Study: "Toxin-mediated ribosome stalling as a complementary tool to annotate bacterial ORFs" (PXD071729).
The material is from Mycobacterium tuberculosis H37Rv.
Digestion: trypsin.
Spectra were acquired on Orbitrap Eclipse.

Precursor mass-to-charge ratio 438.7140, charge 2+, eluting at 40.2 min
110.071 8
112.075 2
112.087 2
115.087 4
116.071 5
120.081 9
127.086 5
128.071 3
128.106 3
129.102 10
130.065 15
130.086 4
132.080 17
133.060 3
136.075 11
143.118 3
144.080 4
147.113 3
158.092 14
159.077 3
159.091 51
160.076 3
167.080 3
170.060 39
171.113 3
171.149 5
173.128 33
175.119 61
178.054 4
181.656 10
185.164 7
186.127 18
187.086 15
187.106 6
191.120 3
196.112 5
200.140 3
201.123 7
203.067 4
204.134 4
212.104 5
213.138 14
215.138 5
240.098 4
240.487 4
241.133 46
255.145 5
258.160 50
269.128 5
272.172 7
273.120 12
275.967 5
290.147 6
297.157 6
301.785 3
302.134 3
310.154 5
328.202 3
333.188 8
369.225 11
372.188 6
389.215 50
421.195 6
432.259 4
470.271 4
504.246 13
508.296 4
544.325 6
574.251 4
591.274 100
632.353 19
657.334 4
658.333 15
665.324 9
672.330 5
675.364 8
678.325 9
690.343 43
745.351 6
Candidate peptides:
1. WVSDVDR (confidence 99%)
Modified residues: none
Calculated monoisotopic mass: 875.4137 Da
Mass error: -0.3 ppm
Explained intensity: 46%
From protein: Probable gamma-glutamyltranspeptidase GgtB (Gamma-glutamyltransferase) (Glutamyl transpeptidase) (ggtB, P71750)
Taxon: Mycobacterium tuberculosis
Observed mass: 875.413 Da
Marked peaks:
| m/z | ion |
|---|---|
| 175.119 | y1+ +R |
| 290.147 | y2+ +D |
| 389.215 | y3+ +V |
| 504.246 | y4+ +D |
| 591.274 | y5+ +S |
| 690.343 | y6+ +V |
| 158.092 | y1-NH3+ |
| 273.120 | y2-NH3+ |
| 372.188 | y3-NH3+ |
| 574.251 | y5-NH3+ |
| 672.330 | y6-H2O+ |
| 258.160 | a2+ |
| 187.106 | internal VS |
| 203.067 | internal SD |
| 302.134 | internal VSD |
| 112.087 | imm R-NH3 |
| 159.091 | imm W |